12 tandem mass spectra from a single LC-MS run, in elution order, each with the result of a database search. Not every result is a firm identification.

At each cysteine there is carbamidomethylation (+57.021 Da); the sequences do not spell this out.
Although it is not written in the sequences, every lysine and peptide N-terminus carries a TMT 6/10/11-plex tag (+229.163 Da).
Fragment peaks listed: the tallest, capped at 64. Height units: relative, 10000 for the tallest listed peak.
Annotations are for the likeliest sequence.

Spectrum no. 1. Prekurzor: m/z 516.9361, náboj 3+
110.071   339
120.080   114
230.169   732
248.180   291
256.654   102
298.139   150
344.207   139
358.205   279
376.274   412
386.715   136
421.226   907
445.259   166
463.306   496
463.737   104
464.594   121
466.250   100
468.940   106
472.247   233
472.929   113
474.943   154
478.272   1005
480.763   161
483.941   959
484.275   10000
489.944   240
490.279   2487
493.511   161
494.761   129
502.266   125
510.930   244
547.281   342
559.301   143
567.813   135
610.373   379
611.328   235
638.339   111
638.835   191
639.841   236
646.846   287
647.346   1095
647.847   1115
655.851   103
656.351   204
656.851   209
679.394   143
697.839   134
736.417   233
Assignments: 376.274 -> y1; 463.306 -> y2; 610.373 -> y3; 445.259 -> b3; 559.301 -> b4; 358.205 -> b5²⁺; 386.715 -> b6²⁺; 679.394 -> y4-H3PO4; 736.417 -> y5-H3PO4; 567.813 -> y9-H3PO4²⁺; 421.226 -> b7-H3PO4²⁺; 494.761 -> b8-H3PO4²⁺; 484.275 -> prec-H3PO4³⁺; 510.930 -> prec-H2O³⁺; 120.080 -> imm. F; 230.169 -> tag ion
Sequences that fit:
  SAGNRGS[+79.9663]FSK, 0.99
Backbone bonds with an ion: 7 of 9; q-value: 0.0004; Taxon: Danio rerio; Residues whose order the peaks leave open: S1-G3

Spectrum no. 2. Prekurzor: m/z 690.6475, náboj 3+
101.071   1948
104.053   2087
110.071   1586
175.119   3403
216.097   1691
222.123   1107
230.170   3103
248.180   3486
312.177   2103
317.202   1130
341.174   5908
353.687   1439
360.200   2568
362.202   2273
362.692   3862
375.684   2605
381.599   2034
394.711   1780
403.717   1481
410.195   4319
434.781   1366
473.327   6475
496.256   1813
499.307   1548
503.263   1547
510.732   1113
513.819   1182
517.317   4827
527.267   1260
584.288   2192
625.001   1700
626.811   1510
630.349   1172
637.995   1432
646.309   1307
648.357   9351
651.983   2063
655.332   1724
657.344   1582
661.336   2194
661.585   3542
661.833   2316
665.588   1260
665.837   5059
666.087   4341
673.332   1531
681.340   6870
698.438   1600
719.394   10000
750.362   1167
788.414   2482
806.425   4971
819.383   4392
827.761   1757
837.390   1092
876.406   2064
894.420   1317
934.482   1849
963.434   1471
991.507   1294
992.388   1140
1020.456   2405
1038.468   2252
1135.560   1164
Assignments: 175.119 -> y1; 312.177 -> y2; 527.267 -> y4; 584.288 -> y5; 681.340 -> y6; 341.174 -> y6²⁺; 992.388 -> y9; 317.202 -> b1; 517.317 -> b3; 648.357 -> b4; 719.394 -> b5; 806.425 -> b6; 934.482 -> b7; 991.507 -> b8; 1135.560 -> b10; 750.362 -> y7-H3PO4; 375.684 -> y7-H3PO4²⁺; 837.390 -> y8-H3PO4; 894.420 -> y9-H3PO4; 1038.468 -> y11-H3PO4; 499.307 -> b3-H2O; 630.349 -> b4-H2O; 788.414 -> b6-H2O; 216.097 -> int. SQ; 101.071 -> imm. Q; 104.053 -> imm. M; 110.071 -> imm. H; 230.170 -> tag ion
Sequences that fit:
  SLSMASQGSGSS[+79.9663]PGSQHR, 0.99
Backbone bonds with an ion: 14 of 17; Taxon: Danio rerio; Residues whose order the peaks leave open: L2-S3, S11-S12, S15-Q16

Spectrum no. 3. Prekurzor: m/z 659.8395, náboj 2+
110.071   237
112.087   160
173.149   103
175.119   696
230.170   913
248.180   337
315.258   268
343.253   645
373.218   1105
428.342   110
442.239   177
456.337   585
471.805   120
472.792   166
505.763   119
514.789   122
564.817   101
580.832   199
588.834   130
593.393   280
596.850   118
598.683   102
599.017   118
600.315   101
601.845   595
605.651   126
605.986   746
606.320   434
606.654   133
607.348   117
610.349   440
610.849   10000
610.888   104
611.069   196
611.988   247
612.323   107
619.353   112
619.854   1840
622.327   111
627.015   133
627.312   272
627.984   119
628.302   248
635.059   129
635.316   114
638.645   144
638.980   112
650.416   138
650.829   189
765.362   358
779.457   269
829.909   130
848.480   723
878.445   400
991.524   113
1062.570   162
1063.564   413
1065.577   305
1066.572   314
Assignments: 175.119 -> y1; 373.218 -> y3; 343.253 -> b1; 456.337 -> b2; 593.393 -> b3; 650.416 -> b4; 779.457 -> b5; 442.239 -> y4-H3PO4; 628.302 -> y6-H3PO4; 765.362 -> y7-H3PO4; 878.445 -> y8-H3PO4; 848.480 -> b6-H3PO4; 315.258 -> a1; 428.342 -> a2; 610.849 -> prec-H3PO4²⁺; 650.829 -> prec-H2O²⁺; 110.071 -> imm. H; 112.087 -> imm. R-NH3; 230.170 -> tag ion
Sequences that fit:
  LLHGES[+79.9663]PTR, 0.99
Backbone bonds with an ion: 7 of 8; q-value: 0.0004; Taxon: Danio rerio; Residues whose order the peaks leave open: P7-T8

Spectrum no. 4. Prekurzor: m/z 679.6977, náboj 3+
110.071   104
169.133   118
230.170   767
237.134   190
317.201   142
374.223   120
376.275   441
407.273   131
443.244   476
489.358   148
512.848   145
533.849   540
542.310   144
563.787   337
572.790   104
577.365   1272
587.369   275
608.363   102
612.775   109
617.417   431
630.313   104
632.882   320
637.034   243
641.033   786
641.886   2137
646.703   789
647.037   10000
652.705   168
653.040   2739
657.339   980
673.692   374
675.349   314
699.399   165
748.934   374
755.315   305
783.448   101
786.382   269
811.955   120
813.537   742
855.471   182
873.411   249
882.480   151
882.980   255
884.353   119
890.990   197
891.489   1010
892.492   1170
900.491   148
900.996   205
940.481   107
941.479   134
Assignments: 376.275 -> y1; 489.358 -> y2; 617.417 -> y4; 813.537 -> y6; 407.273 -> y6²⁺; 533.849 -> y8²⁺; 577.365 -> y9²⁺; 641.886 -> y10²⁺; 699.399 -> y11²⁺; 748.934 -> y12²⁺; 317.201 -> b1; 374.223 -> b2; 755.315 -> b5; 884.353 -> b6; 612.775 -> b9²⁺; 632.882 -> y10-H2O²⁺; 783.448 -> y13-H3PO4²⁺; 811.955 -> y14-H3PO4²⁺; 443.244 -> b3-H3PO4; 542.310 -> b4-H3PO4; 657.339 -> b5-H3PO4; 786.382 -> b6-H3PO4; 873.411 -> b7-H3PO4; 563.787 -> b9-H3PO4²⁺; 647.037 -> prec-H3PO4³⁺; 673.692 -> prec-H2O³⁺; 230.170 -> tag ion
Sequences that fit:
  SGS[+79.9663]VDESPRPVGALK, 0.99
Backbone bonds with an ion: 11 of 14; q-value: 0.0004; Taxon: Danio rerio; Residues whose order the peaks leave open: P8-R9, P10-V11, G12-A13

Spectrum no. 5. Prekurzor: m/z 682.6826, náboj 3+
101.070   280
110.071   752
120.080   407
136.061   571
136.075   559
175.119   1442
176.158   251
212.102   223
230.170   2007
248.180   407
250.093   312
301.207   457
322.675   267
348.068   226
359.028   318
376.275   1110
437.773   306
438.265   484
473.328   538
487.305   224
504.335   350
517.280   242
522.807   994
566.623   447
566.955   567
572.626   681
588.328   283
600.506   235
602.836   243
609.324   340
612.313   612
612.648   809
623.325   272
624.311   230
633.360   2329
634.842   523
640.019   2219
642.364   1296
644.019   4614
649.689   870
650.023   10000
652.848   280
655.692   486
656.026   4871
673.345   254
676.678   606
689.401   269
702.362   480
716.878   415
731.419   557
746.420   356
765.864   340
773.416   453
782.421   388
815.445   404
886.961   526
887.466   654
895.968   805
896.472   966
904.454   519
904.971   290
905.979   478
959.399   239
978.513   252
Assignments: 175.119 -> y1; 773.416 -> y6; 904.454 -> y7; 301.207 -> b1; 517.280 -> b3; 437.773 -> b4²⁺; 765.864 -> b9²⁺; 522.807 -> b6-H3PO4²⁺; 588.328 -> b7-H3PO4²⁺; 652.848 -> b8-H3PO4²⁺; 716.878 -> b9-H3PO4²⁺; 650.023 -> prec-H3PO4³⁺; 676.678 -> prec-H2O³⁺; 101.070 -> imm. Q; 230.170 -> tag ion
Sequences that fit:
  ASEKST[+79.9663]MEQLVER, 0.50
  ASEKS[+79.9663]TMEQLVER, 0.45
Taxon: Danio rerio

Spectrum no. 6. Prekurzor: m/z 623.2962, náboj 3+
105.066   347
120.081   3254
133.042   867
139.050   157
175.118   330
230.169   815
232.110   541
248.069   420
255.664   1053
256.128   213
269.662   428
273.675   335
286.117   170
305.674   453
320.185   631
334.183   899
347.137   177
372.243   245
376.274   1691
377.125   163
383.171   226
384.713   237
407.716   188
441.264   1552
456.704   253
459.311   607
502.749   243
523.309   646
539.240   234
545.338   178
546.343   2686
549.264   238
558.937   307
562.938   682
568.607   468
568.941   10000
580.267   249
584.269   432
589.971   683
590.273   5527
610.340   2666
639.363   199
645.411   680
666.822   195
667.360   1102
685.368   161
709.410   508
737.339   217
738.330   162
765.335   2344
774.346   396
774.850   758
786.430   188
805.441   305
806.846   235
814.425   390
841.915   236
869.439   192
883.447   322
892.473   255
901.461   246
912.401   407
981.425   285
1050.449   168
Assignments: 376.274 -> y1; 523.309 -> y2; 610.340 -> y3; 305.674 -> y3²⁺; 709.410 -> y4; 869.439 -> y5; 372.243 -> b2; 539.240 -> b3; 765.335 -> b5; 912.401 -> b6; 459.311 -> y2-CH4SO; 546.343 -> y3-CH4SO; 273.675 -> y3-CH4SO²⁺; 645.411 -> y4-CH4SO; 805.441 -> y5-CH4SO; 892.473 -> y6-CH4SO; 441.264 -> b3-H3PO4; 667.360 -> b5-H3PO4; 814.425 -> b6-H3PO4; 901.461 -> b7-H3PO4; 981.425 -> b7-H2O; 737.339 -> a5; 347.137 -> int. SCV; 120.081 -> imm. F; 133.042 -> imm. C(cam); 230.169 -> tag ion
Sequences that fit:
  AAS[+79.9663]PEFSCVSM[+15.9949]K, 0.99
Backbone bonds with an ion: 9 of 11; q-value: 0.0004; Residues whose order the peaks leave open: A1-A2, P4-E5

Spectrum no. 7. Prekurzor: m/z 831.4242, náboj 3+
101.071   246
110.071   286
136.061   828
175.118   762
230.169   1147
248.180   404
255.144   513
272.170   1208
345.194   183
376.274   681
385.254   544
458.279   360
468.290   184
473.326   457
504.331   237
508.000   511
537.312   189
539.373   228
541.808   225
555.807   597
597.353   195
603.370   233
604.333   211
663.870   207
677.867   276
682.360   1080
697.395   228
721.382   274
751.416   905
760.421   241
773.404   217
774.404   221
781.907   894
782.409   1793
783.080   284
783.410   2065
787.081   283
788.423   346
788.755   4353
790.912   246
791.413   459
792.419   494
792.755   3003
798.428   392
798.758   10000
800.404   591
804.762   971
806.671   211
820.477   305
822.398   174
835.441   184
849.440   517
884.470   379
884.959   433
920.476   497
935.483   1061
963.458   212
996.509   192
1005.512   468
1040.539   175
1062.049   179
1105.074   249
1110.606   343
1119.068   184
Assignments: 175.118 -> y1; 272.170 -> y2; 385.254 -> y3; 458.279 -> b2; 1110.606 -> b8; 555.807 -> b8²⁺; 604.333 -> b9²⁺; 677.867 -> b10²⁺; 721.382 -> b11²⁺; 849.440 -> b13²⁺; 884.959 -> b14²⁺; 920.476 -> b15²⁺; 255.144 -> y2-NH3; 468.290 -> y4-H3PO4; 697.395 -> y7-H3PO4; 1040.539 -> y10-H3PO4; 597.353 -> b3-NH3; 1005.512 -> b17-H3PO4²⁺; 1062.049 -> b18-H3PO4²⁺; 798.758 -> prec-H3PO4³⁺; 101.071 -> imm. Q; 230.169 -> tag ion
Sequences that fit:
  LDRPPSSQPFSQQAAST[+79.9663]LPR, 0.75
  LDRPPSSQPFSQQAAS[+79.9663]TLPR, 0.25
Taxon: Danio rerio

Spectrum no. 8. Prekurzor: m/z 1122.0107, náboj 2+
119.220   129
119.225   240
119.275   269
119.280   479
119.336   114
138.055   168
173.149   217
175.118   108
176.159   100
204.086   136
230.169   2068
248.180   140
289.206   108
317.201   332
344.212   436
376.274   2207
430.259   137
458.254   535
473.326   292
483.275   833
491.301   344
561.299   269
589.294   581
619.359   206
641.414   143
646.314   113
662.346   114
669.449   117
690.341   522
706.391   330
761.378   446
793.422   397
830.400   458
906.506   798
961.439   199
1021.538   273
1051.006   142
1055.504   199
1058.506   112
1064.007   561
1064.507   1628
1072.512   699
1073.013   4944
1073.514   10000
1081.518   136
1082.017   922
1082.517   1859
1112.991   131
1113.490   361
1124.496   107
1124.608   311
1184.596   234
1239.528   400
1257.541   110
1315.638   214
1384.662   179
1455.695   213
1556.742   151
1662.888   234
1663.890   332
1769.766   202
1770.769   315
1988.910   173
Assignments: 376.274 -> y1; 491.301 -> y2; 619.359 -> y3; 706.391 -> y4; 793.422 -> y5; 906.506 -> y6; 1021.538 -> y7; 1184.596 -> y8; 1315.638 -> y9; 344.212 -> b1; 458.254 -> b2; 589.294 -> b3; 690.341 -> b4; 761.378 -> b5; 1384.662 -> y10-H3PO4; 1455.695 -> y11-H3PO4; 1556.742 -> y12-H3PO4; 830.400 -> b6-H3PO4; 961.439 -> b7-H3PO4; 1124.496 -> b8-H3PO4; 1239.528 -> b9-H3PO4; 1769.766 -> b14-H3PO4; 430.259 -> a2; 561.299 -> a3; 662.346 -> a4; 1073.013 -> prec-H3PO4²⁺; 1112.991 -> prec-H2O²⁺; 1113.490 -> prec-NH3²⁺; 230.169 -> tag ion; 1073.514 -> prec-H3PO4²⁺ iso1; 1770.769 -> b14-H3PO4 iso1
Sequences that fit:
  NNMTAS[+79.9663]MYDLSSQDK, 0.99
Backbone bonds with an ion: 14 of 14; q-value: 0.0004; Taxon: Danio rerio; Residues whose order the peaks leave open: none

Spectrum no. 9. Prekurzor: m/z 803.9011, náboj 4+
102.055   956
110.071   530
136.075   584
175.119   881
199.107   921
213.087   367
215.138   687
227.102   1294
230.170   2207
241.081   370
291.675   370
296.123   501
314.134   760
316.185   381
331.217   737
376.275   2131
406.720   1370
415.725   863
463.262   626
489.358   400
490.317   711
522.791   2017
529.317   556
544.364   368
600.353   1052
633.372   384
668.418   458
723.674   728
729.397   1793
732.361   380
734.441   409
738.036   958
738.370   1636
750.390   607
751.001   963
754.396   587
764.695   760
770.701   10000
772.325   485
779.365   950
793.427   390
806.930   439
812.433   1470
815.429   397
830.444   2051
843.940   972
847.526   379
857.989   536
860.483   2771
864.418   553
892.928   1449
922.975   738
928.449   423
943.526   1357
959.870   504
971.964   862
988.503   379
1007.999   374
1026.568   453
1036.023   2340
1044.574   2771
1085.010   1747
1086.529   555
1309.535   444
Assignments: 376.275 -> y1; 490.317 -> y2; 860.483 -> y5; 779.365 -> y11²⁺; 864.418 -> y13²⁺; 892.928 -> y14²⁺; 928.449 -> y15²⁺; 971.964 -> y16²⁺; 1085.010 -> y18²⁺; 723.674 -> y18³⁺; 331.217 -> b1; 529.317 -> b3; 600.353 -> b4; 729.397 -> b5; 830.444 -> b6; 943.526 -> b7; 1044.574 -> b8; 815.429 -> y13-H3PO4²⁺; 843.940 -> y14-H3PO4²⁺; 922.975 -> y16-H3PO4²⁺; 1036.023 -> y18-H3PO4²⁺; 812.433 -> b6-H2O; 1026.568 -> b8-H2O; 199.107 -> int. PT; 213.087 -> int. DP; 215.138 -> int. TL; 227.102 -> int. PE; 296.123 -> int. PES-H2O; 314.134 -> int. PES; 316.185 -> int. TLT; 102.055 -> imm. E; 230.170 -> tag ion
Sequences that fit:
  TPTAETLTPESAGGITASRS[+79.9663]DPCLNK, 0.45
  TPTAETLTPESAGGITAS[+79.9663]RSDPCLNK, 0.35
  TPTAETLTPESAGGIT[+79.9663]ASRSDPCLNK, 0.15
Taxon: Danio rerio

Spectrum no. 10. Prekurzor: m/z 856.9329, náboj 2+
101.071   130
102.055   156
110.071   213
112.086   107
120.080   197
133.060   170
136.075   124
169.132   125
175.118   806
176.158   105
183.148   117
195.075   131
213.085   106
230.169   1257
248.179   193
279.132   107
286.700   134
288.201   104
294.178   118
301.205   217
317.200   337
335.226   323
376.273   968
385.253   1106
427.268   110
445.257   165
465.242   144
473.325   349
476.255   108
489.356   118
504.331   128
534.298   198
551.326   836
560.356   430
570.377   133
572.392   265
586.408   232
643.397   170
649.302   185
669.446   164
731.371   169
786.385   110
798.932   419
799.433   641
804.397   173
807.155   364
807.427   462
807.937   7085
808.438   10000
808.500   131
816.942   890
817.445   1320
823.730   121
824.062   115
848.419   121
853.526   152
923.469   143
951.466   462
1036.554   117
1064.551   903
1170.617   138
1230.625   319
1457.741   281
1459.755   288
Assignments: 175.118 -> y1; 288.201 -> y2; 385.253 -> y3; 649.302 -> y5; 317.200 -> b1; 445.257 -> b2; 804.397 -> b6; 951.466 -> b7; 1064.551 -> b8; 551.326 -> y5-H3PO4; 1170.617 -> y11-H3PO4; 786.385 -> b6-H2O; 1230.625 -> b10-H3PO4; 923.469 -> a7; 1036.554 -> a8; 807.937 -> prec-H3PO4²⁺; 848.419 -> prec-NH3²⁺; 101.071 -> imm. Q; 112.086 -> imm. R-NH3; 120.080 -> imm. F; 230.169 -> tag ion; 808.438 -> prec-H3PO4²⁺ iso1
Sequences that fit:
  SQSQGSFLPS[+79.9663]PIR, 0.99
Backbone bonds with an ion: 8 of 12; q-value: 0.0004; Taxon: Danio rerio; Residues whose order the peaks leave open: S3-S6, P9-S10

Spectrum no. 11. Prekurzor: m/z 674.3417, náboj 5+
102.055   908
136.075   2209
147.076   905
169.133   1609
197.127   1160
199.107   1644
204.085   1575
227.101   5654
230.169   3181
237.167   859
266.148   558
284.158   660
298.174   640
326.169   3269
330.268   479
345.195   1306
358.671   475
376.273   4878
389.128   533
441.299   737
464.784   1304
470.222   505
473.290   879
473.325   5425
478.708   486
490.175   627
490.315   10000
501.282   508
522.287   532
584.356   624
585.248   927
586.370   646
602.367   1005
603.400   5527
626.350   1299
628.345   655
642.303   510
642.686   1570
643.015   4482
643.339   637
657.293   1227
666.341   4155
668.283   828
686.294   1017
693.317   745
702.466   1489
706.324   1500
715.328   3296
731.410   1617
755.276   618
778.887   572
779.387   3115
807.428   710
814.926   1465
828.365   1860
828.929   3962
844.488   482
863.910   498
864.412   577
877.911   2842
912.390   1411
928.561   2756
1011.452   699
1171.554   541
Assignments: 376.273 -> y1; 490.315 -> y2; 603.400 -> y3; 702.466 -> y4; 928.561 -> y6; 464.784 -> y6²⁺; 807.428 -> y13²⁺; 345.195 -> b1; 755.276 -> b5; 715.328 -> b9²⁺; 877.911 -> b12²⁺; 473.290 -> y2-NH3; 586.370 -> y3-NH3; 657.293 -> b5-H3PO4; 666.341 -> b9-H3PO4²⁺; 706.324 -> b9-H2O²⁺; 779.387 -> b11-H3PO4²⁺; 828.929 -> b12-H3PO4²⁺; 169.133 -> int. VP-CO; 197.127 -> int. VP; 199.107 -> int. TP; 227.101 -> int. PE; 266.148 -> int. PVS-H2O; 284.158 -> int. PVS; 326.169 -> int. PEV; 389.128 -> int. SADD; 470.222 -> int. PVSAD; 522.287 -> int. PEVPV; 584.356 -> int. KPE; 585.248 -> int. PVSADD; 102.055 -> imm. E; 230.169 -> tag ion
Sequences that fit:
  DGAS[+79.9663]DSETKPEVPVSADDTPEVLNK, 0.85
  other, 0.15
Backbone bonds with an ion: 9 of 24; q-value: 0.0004; Taxon: Danio rerio; Residues whose order the peaks leave open: G2-D5, S6-K9, P10-V12, P13-T19, P20-E21

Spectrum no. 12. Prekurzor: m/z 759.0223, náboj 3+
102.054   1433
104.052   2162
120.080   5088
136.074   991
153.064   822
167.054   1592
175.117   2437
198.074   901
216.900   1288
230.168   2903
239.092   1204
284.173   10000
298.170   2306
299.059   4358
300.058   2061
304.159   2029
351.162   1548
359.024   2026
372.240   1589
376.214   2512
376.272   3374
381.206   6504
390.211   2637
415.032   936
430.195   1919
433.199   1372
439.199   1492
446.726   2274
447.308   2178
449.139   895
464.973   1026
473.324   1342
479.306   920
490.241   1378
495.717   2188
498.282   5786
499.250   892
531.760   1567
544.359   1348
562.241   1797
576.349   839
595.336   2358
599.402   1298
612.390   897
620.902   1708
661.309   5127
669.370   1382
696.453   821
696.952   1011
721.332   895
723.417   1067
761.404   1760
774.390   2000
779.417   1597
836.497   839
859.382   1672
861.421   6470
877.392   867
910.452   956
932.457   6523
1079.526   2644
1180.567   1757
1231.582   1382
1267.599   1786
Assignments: 175.117 -> y1; 304.159 -> y2; 433.199 -> y3; 562.241 -> y4; 661.309 -> y5; 774.390 -> y6; 861.421 -> y7; 932.457 -> y8; 1079.526 -> y9; 1180.567 -> y10; 1267.599 -> y11; 372.240 -> b2; 877.392 -> b7; 498.282 -> b4-H3PO4; 595.336 -> b5-H3PO4; 779.417 -> b7-H3PO4; 859.382 -> b7-H2O; 910.452 -> b8-H3PO4; 449.139 -> int. S[+79.9663]PPS; 102.054 -> imm. E; 104.052 -> imm. M; 120.080 -> imm. F; 230.168 -> tag ion
Sequences that fit:
  AAGS[+79.9663]PPSMSTFASIVEEER, 0.99
Backbone bonds with an ion: 13 of 18; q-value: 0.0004; Taxon: Danio rerio; Residues whose order the peaks leave open: A1-A2, G3-S7

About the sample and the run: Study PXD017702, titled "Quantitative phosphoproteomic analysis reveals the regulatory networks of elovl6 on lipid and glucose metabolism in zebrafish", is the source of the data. The sample originates from Danio rerio. The study asks how loss of the fatty acid elongase elovl6 rewires lipid and glucose metabolism in zebrafish liver. Livers of wild-type and elovl6 knockout fish (three fish pooled per sample, three samples per genotype) were analysed by transcriptomics, TMT proteomics and TMT phosphoproteomics. These runs are high-pH fractions of one TMT-labelled, phosphopeptide-enriched pool holding both genotypes. The sample: material: liver; extract: IMAC phosphopeptide enrichment; tmt mix: wild type and elovl6 knockout livers. The protein sample was treated with trypsin for digestion. Fragmentation was carried out by HCD, with Q Exactive Plus as the instrument.